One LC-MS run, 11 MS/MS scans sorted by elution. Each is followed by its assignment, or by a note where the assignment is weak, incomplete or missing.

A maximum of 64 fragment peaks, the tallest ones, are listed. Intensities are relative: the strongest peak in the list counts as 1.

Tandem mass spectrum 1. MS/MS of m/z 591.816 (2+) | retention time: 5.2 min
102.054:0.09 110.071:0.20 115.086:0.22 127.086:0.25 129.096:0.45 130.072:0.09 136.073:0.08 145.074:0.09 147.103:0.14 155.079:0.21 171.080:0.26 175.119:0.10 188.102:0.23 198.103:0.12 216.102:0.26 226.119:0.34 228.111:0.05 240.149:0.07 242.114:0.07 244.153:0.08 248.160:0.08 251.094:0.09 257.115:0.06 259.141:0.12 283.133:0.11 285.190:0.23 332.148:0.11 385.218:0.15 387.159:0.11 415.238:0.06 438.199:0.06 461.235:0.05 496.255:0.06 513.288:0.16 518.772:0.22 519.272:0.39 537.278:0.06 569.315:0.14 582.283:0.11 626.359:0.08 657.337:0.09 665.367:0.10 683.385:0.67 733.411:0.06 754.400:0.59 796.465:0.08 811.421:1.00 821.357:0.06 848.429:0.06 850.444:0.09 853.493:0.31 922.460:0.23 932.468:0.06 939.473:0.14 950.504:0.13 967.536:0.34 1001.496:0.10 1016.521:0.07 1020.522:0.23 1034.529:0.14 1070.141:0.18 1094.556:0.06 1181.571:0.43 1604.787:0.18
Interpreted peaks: immonium H = 110.071, a2 = 188.102, y2 = 248.160, y3 = 385.218, b4 = 387.159, y4-17 = 496.255, y4 = 513.288, b10^2 = 518.772, y5 = 626.359, y6-18 = 665.367, y6 = 683.385, y7 = 796.465, y8 = 853.493, y9-17 = 950.504, y9 = 967.536
Best candidate: NTNGIGIQHTK (very strong)
Theoretical neutral mass: 1181.6153 Da

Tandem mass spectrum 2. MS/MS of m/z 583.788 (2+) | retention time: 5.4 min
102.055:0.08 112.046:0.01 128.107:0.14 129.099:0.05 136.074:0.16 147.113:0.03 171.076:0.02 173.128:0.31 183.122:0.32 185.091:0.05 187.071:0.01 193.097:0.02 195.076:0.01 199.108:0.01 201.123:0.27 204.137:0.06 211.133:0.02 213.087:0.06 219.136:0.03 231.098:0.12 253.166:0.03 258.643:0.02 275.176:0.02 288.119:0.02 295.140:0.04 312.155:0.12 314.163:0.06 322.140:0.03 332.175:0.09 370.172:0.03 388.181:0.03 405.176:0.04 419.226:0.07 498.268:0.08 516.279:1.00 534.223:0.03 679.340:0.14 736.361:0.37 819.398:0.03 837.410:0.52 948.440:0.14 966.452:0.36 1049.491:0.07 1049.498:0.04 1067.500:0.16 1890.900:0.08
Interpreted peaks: immonium E = 102.055, immonium Y = 136.074, y1 = 147.113, a2 = 173.128, int. PS = 185.091, b2 = 201.123, y2 = 204.137, int. TE-18 = 213.087, int. TE = 231.098, y5^2 = 258.643, int. ETG = 288.119, b3-18 = 312.155, int. TGY = 322.140, int. PSQG = 370.172, int. GYPS = 405.176, y4 = 419.226, y5-18 = 498.268, y5 = 516.279, y6 = 679.340, y7 = 736.361, y8-18 = 819.398, y8 = 837.410, y9-18 = 948.440, y9 = 966.452, y10-18 = 1049.491, y10 = 1067.500
Best candidate: VTETGYPSQGK (very strong)
Theoretical neutral mass: 1165.5615 Da

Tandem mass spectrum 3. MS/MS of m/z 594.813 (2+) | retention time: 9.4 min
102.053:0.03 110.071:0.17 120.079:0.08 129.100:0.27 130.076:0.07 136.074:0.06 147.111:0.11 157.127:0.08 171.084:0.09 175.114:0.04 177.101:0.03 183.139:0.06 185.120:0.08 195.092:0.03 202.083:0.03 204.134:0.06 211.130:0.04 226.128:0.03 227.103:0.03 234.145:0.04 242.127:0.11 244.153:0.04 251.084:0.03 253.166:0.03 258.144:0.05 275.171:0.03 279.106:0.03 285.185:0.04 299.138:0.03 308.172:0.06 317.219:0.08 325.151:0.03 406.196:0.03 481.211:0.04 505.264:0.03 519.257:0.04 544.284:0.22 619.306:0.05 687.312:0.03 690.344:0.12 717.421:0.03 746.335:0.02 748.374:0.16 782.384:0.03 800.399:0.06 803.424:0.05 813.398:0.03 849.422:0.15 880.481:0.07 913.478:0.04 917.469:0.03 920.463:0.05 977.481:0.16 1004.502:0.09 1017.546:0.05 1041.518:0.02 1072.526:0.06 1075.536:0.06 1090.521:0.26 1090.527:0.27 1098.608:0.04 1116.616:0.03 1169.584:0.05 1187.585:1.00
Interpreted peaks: y1 = 147.111, y2 = 234.145, y4 = 406.196, y5 = 505.264, y6 = 619.306, y7 = 690.344, y8 = 803.424, y9 = 917.469, y10 = 1004.502, y11 = 1075.536
Best candidate: IASNLANVGDSK (moderate); else LASNLANVGDSK (very weak)
Apparently also in the isolation window: LGHYDTLIQK (2+), giving y2 = 275.171, b3 = 308.172, b6 = 687.312, b7 = 800.399, y7 = 880.481, b8 = 913.478

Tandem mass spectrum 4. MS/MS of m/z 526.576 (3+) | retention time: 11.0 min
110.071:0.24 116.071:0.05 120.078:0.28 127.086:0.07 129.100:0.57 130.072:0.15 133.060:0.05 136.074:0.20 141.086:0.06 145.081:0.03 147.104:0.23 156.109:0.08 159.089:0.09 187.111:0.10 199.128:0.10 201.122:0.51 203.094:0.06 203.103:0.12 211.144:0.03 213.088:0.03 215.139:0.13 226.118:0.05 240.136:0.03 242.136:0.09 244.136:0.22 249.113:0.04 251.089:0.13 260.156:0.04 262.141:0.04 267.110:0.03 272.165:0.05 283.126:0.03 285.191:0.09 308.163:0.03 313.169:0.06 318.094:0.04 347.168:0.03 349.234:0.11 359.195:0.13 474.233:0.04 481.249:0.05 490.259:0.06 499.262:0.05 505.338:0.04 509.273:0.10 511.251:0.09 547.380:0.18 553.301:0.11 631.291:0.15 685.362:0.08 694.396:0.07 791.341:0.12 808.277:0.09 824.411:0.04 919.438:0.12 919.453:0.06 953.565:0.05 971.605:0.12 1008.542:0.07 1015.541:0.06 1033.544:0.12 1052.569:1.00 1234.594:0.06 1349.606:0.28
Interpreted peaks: a2 = 201.122, y2 = 262.141, y3 = 359.195, y7 = 791.341, y8 = 919.438, y11 = 1234.594, y12 = 1349.606
Best candidate: DLDDSIKDSETPDK (strong)
Theoretical neutral mass: 1576.7104 Da

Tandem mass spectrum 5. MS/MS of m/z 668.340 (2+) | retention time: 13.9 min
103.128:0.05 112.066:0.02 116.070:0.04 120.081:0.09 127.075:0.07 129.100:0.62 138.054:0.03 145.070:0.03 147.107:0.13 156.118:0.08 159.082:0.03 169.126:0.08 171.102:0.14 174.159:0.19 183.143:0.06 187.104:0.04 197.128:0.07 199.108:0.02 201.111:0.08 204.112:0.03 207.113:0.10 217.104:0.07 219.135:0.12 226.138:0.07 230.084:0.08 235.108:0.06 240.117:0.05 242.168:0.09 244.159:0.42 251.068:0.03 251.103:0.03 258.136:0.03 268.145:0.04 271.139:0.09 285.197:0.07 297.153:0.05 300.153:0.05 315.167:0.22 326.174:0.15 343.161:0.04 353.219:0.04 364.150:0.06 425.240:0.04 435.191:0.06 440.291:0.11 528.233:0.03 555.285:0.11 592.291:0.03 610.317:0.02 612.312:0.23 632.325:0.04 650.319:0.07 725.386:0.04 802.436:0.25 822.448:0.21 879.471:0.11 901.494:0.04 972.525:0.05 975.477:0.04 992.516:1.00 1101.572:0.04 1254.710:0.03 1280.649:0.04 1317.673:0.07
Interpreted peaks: immonium F = 120.081, a2 = 207.113, b2 = 235.108, b3 = 364.150, b4 = 435.191, y5 = 592.291, y7 = 802.436, y8 = 901.494, y9 = 972.525, y10 = 1101.572
Best candidate: SFEAVPLDSDKK (strong)
Theoretical neutral mass: 1334.6718 Da

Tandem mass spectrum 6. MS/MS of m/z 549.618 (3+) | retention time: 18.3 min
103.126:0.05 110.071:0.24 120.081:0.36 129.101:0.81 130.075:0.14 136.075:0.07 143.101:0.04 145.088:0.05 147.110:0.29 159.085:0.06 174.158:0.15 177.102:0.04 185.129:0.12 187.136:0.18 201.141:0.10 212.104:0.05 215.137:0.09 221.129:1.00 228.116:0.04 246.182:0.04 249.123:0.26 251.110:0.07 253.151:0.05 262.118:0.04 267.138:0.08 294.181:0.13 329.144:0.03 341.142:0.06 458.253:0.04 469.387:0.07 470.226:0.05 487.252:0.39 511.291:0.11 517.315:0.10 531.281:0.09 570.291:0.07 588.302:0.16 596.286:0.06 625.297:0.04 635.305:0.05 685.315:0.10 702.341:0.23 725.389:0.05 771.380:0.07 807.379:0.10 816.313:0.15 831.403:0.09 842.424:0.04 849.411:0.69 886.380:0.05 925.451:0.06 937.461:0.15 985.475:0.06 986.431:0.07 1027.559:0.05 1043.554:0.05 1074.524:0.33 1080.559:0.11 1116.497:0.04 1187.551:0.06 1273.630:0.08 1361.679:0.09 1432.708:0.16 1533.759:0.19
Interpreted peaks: immonium H = 110.071, immonium F = 120.081, y1-18 = 129.101, b2 = 215.137, y2 = 246.182, y8 = 937.461, y9 = 1074.524, y12 = 1361.679, y13 = 1432.708, y14 = 1533.759
Best candidate: ITASSIHEFNTEAVK (strong)
Theoretical neutral mass: 1645.8312 Da

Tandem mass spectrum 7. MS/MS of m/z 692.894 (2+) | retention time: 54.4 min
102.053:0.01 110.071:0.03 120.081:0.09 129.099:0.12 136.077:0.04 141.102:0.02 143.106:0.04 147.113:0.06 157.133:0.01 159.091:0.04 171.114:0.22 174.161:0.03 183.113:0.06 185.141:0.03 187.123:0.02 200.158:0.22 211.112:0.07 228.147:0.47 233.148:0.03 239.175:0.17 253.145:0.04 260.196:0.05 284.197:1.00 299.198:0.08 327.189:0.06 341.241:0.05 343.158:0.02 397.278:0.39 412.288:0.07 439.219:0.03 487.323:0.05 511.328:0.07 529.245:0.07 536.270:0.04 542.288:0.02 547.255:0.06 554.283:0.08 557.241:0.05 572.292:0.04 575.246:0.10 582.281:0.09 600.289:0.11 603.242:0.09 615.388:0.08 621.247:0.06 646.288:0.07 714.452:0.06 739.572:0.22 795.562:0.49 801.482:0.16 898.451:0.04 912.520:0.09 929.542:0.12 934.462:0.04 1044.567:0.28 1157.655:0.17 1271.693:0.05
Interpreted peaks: y1 = 147.113, y2 = 260.196, int. NLD = 343.158, b4-17 = 439.219, y4 = 487.323, y5 = 615.388, y6 = 714.452, y7 = 801.482, y8-17 = 912.520, y8 = 929.542, y9 = 1044.567, y10 = 1157.655, y11 = 1271.693
Best candidate: INLDQSVQNLLK (very strong)
Theoretical neutral mass: 1383.7722 Da

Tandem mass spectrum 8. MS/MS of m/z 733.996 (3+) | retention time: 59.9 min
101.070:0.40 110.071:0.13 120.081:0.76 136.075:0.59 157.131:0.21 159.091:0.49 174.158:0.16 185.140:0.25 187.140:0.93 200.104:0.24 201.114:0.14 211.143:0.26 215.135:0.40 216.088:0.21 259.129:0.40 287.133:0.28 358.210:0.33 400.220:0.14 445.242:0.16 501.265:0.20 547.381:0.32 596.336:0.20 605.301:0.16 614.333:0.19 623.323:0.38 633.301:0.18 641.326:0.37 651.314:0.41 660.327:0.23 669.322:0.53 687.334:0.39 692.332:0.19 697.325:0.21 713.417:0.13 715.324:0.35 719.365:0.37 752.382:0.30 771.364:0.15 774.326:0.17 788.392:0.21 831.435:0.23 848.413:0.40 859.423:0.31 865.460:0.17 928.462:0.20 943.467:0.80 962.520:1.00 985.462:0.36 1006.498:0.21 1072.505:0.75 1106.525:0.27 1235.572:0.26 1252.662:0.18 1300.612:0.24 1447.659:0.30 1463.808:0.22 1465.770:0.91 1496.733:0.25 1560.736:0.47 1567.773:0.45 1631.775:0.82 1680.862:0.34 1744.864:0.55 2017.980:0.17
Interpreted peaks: a1 = 101.070, immonium F = 120.081, immonium W = 159.091, y3 = 358.210, y4 = 445.242, y6 = 660.327, y7-17 = 771.364, b6-18 = 774.326, y7 = 788.392, y8 = 859.423, y9 = 1006.498
Best candidate: QFNWDTWTDFAQNTSPNK (strong)
Theoretical neutral mass: 2198.9657 Da

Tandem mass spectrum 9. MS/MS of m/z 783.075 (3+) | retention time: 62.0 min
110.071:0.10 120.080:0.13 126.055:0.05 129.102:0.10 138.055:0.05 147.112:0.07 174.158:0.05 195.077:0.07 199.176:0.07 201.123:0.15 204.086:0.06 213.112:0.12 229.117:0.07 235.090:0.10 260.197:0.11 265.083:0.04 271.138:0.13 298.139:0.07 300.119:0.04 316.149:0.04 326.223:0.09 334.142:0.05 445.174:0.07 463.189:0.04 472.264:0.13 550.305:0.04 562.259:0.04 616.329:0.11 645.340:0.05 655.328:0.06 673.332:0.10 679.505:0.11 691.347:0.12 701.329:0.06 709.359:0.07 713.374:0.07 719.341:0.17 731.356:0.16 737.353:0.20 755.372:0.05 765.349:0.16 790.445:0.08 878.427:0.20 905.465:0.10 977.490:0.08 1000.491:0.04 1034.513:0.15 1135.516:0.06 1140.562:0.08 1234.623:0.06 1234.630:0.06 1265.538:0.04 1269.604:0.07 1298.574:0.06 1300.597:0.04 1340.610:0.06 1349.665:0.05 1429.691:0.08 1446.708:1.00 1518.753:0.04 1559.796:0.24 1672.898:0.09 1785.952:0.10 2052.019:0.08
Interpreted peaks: y1-18 = 129.102, y1 = 147.112, a2 = 201.123, b2 = 229.117, b3-18 = 298.139, int. PDS = 300.119, b3 = 316.149, int. SM(ox)V = 334.142, b4-18 = 445.174, b4 = 463.189, b5 = 562.259, y7 = 790.445, y8 = 905.465, y9 = 1034.513, y11 = 1234.630, y12 = 1349.665, y13-17 = 1429.691, y13 = 1446.708, y14 = 1559.796, y15 = 1672.898, y16 = 1785.952
Best candidate: DLSM(ox)VILLPDSIEDESTGLRK (very strong)
Theoretical neutral mass: 2346.1988 Da

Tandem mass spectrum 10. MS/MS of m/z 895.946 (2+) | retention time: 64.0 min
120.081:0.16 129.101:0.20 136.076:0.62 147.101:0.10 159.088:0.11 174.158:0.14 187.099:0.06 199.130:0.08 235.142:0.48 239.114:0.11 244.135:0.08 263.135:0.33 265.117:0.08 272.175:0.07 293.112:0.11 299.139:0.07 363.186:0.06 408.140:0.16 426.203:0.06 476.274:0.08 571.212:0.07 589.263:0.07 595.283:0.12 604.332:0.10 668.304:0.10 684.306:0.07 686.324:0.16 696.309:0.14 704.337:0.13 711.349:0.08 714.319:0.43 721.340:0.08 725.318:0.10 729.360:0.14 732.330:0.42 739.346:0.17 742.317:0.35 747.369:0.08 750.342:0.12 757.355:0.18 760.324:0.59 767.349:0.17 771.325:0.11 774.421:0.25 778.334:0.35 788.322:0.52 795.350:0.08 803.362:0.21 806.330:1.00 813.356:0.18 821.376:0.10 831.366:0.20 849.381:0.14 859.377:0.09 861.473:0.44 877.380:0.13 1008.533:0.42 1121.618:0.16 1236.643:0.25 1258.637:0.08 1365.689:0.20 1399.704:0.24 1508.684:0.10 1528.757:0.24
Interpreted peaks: immonium F = 120.081, y1-18 = 129.101, immonium Y = 136.076, a2 = 235.142, b2 = 263.135, y3 = 363.186, int. YED = 408.140, b3 = 426.203, y4 = 476.274, y5 = 604.332, y7 = 774.421, y8 = 861.473, y9 = 1008.533, y10 = 1121.618, y11 = 1236.643, y12 = 1365.689, y13 = 1528.757
Best candidate: VYYEDLFSGLQLESK (very strong)
Theoretical neutral mass: 1789.8774 Da

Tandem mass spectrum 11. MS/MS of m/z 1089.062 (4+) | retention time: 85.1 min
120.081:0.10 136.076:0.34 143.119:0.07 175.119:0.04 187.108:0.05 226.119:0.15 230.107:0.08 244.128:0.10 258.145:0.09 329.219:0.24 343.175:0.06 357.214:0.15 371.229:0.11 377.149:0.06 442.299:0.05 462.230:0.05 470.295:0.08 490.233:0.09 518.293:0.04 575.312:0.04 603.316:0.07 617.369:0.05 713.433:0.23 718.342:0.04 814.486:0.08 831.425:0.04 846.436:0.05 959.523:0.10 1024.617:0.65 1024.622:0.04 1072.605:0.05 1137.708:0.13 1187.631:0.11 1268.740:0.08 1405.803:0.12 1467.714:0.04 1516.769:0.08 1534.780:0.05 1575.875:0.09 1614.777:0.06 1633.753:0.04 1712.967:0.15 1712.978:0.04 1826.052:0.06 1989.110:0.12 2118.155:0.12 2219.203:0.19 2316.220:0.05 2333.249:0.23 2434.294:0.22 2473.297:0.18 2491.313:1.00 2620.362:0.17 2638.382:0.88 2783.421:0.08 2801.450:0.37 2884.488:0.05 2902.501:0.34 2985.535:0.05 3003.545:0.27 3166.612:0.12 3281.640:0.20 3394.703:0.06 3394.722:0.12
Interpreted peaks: immonium F = 120.081, immonium Y = 136.076, y1 = 175.119, b2 = 187.108, b3-18 = 226.119, b3 = 244.128, int. SGI = 258.145, a4 = 329.219, b4 = 357.214, int. SGIL = 371.229, int. FDN = 377.149, b5 = 470.295, int. LFDN = 490.233, b6 = 617.369, y7 = 713.433, y8 = 814.486, b8 = 846.436, b9 = 959.523, y10 = 1024.617, b10 = 1072.605, y11 = 1137.708, b11 = 1187.631, y12 = 1268.740, y13 = 1405.803, b14-18 = 1534.780, y16 = 1712.967, y17 = 1826.052, y18 = 1989.110, y19 = 2118.155, y20 = 2219.203, y21-17 = 2316.220, y21 = 2333.249, y22 = 2434.294, y23-18 = 2473.297, y23 = 2491.313, y24-18 = 2620.362, y24 = 2638.382, y25-18 = 2783.421, y25 = 2801.450, y26-18 = 2884.488, y26 = 2902.501, y27-18 = 2985.535, y27 = 3003.545, y28 = 3166.612, y29 = 3281.640, y30 = 3394.722
Best candidate: VSGILFDNIIDYTTYFGTNTEYIHGIHMLPLTPASGLIR (very strong)
Theoretical neutral mass: 4352.2191 Da

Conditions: Peptides were generated by digestion with trypsin.